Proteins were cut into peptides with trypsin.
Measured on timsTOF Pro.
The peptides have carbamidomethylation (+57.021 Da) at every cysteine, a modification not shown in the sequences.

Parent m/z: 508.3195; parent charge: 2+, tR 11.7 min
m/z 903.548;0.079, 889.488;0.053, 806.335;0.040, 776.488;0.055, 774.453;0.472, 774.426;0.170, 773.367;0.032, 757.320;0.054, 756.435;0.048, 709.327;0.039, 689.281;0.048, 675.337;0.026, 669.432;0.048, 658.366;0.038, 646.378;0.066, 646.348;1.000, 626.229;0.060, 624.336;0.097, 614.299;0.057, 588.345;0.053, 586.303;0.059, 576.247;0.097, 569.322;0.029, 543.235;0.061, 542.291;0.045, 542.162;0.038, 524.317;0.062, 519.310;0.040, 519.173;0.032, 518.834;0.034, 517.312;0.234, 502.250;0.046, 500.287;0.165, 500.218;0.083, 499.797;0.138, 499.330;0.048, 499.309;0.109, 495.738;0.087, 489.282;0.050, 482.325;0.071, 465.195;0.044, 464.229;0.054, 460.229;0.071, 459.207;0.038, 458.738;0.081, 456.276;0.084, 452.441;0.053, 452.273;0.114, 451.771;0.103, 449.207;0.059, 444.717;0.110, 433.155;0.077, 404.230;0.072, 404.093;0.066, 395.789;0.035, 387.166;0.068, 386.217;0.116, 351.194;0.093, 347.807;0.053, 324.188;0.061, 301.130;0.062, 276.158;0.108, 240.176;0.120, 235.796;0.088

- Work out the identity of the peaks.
  404.230  y4
517.312  y5
646.348  y6
774.453  y7
451.771  y8++
499.330  b4
669.432  b6
386.217  y4-H2O
500.287  y5-NH3
756.435  y7-H2O
499.309  precursor-H2O++
499.797  precursor-NH3++
452.273  y8++ isotope

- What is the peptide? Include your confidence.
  {"IKKEIGTAR": "confident, 99%"}

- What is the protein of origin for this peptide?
  Cell shape-determining protein MreB (mreB, A0A0H3C7V4), residues 215 to 223.

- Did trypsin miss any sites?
  Yes: after K2 and K3 (2 in all).

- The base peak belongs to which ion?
  m/z 646.348 is assigned as y6, that is, the last 6 residues (EIGTAR), charge 1+.

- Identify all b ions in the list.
  b4 and b6.